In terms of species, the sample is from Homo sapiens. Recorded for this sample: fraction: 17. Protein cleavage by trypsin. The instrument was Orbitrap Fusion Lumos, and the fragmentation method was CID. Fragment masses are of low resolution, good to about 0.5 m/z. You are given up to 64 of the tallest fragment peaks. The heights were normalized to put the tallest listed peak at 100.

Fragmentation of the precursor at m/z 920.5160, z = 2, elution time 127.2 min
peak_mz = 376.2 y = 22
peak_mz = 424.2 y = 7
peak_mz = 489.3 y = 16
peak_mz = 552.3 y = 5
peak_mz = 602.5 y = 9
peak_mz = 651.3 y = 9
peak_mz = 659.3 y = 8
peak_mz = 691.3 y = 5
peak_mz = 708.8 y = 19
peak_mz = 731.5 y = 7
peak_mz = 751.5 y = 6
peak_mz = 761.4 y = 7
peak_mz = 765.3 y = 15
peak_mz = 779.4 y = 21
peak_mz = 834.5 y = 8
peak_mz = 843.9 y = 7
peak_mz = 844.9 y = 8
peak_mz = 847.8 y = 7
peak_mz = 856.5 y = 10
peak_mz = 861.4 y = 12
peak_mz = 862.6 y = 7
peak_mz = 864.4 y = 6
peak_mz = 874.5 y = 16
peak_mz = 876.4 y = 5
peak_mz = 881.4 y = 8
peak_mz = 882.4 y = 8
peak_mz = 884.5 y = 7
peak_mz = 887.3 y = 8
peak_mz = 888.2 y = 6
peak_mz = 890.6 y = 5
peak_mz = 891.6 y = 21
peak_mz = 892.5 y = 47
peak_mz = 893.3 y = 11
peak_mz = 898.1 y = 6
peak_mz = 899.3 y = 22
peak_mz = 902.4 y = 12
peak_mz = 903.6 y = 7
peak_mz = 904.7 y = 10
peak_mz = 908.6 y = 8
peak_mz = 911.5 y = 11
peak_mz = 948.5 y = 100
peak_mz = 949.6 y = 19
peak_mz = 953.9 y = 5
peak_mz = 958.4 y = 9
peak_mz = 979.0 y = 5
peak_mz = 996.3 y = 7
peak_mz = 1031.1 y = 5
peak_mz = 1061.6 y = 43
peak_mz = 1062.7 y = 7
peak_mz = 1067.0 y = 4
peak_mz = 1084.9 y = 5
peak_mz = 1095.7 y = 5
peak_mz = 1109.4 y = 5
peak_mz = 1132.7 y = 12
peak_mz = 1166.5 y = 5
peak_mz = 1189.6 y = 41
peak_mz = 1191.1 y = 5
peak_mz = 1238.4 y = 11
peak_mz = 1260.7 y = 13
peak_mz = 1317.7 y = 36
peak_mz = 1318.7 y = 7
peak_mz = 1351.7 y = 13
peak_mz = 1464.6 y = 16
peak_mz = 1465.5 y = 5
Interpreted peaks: 376.2 (y1); 424.2 (b3); 489.3 (y2); 552.3 (a5); 602.5 (y3); 651.3 (b6); 659.3 (y11²⁺); 691.3 (b7-NH3); 708.8 (y12²⁺); 731.5 (y4); 751.5 (a8); 761.4 (b8-H2O); 765.3 (y13²⁺); 779.4 (b8); 864.4 (a9); 874.5 (y5-NH3 or b9-H2O); 891.6 (y5); 892.5 (b9); 911.5 (precursor-H2O²⁺); 948.5 (y6); 1061.6 (y7); 1062.7 (y7 isotope); 1109.4 (b11); 1132.7 (y8); 1189.6 (y9); 1260.7 (y10); 1317.7 (y11); 1318.7 (y11 isotope); 1351.7 (b13); 1464.6 (b14); 1465.5 (b14 isotope)
ID: YFLVGAGAIGC[Carbamidomethyl]ELLK[TMT6plex]
Conf.: confident, 99%
Formula: C83[13C]4H139N18[15N]O22S
Calculated mass: 1839.0167 Da
Cleavages seen: 13 of 14
Precursor neutral mass: 1839.017 Da